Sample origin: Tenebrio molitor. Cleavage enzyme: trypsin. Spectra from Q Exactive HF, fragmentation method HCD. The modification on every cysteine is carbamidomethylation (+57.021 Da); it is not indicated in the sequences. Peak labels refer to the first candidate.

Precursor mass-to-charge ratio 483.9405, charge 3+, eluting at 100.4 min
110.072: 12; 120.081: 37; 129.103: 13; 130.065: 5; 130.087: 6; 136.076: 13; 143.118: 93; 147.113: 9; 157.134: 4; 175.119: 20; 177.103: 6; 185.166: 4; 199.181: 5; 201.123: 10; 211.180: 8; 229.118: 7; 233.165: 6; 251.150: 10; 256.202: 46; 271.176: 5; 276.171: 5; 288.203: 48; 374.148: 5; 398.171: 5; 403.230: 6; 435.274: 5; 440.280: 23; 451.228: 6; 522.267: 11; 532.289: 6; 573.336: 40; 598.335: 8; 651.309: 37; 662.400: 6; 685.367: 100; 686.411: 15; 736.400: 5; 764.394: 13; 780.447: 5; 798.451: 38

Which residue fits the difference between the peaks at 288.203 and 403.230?
Subtraction gives 115.027, which matches the residue mass of aspartate (D) (115.027).

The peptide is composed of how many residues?
13 residues long.

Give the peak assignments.
175.119: y(1) +R, 288.203: y(2) +I, 403.230: y(3) +D, 573.336: y(5) +GI, 251.150: b(2) +HL, 451.228: b(4) +EA, 522.267: b(5) +A, 651.309: b(6) +E, 764.394: b(7) +I, 271.176: y(2)-NH3, 736.400: a(7), 110.072: H immonium

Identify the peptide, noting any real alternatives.
HLEAAEILGIDIR - confident, 99%